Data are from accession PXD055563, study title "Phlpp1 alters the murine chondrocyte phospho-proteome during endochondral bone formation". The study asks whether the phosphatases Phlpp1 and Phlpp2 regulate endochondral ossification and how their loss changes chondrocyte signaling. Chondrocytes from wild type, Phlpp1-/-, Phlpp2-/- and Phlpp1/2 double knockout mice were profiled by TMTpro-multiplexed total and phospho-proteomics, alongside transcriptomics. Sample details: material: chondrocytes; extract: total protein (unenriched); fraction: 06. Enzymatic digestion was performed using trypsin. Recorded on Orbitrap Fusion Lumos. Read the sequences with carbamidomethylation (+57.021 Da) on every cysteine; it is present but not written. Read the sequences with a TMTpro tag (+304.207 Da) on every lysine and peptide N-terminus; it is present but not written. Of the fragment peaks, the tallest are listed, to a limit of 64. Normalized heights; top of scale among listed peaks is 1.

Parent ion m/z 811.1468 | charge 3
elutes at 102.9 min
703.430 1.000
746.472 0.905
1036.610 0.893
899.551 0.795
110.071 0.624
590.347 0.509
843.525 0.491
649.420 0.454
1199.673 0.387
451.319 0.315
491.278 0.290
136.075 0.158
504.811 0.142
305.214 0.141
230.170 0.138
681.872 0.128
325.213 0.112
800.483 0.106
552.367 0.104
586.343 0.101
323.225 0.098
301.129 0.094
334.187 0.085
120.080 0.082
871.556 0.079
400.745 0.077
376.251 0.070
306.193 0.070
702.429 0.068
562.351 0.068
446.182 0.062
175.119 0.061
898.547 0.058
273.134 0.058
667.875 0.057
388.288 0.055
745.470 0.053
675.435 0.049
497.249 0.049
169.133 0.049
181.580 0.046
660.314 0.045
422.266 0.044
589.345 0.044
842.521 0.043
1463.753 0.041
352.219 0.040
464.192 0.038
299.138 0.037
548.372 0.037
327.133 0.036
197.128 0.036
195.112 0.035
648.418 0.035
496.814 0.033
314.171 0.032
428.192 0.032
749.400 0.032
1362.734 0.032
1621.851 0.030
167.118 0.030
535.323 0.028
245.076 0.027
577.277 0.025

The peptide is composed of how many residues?
Residues: 16.

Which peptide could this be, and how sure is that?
{"ADVIPVHYYLIPPPTK": 0.99}

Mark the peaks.
H immonium at 110.071, Y immonium at 136.075, int. PP-CO at 167.118, int. PV-CO at 169.133, int. PP at 195.112, int. PV at 197.128, int. HY-CO at 273.134, int. YY-CO at 299.138, int. HY at 301.129, intact tag at 305.214, y3++ at 325.213, int. YY at 327.133, int. PVH at 334.187, b1 at 376.251, y5++ at 422.266, y1 at 451.319, int. HYY at 464.192, b2 at 491.278, int. PVHY at 497.249, y2 at 552.367, a3 at 562.351, int. HYYL at 577.277, b3 at 590.347, y3 at 649.420, int. PVHYY at 660.314, a4 at 675.435, b9++ at 681.872, b4 at 703.430, y4 at 746.472, b5 at 800.483, y5 at 843.525, a6 at 871.556, b6 at 899.551, b7 at 1036.610, b8 at 1199.673, b9 at 1362.734

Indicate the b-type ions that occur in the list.
b1, b2, b3, b4, b5, b6, b7, b8 and b9.

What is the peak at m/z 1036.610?
Assignment for m/z 1036.610: b7, i.e. the first 7 residues (ADVIPVH), charge 1+.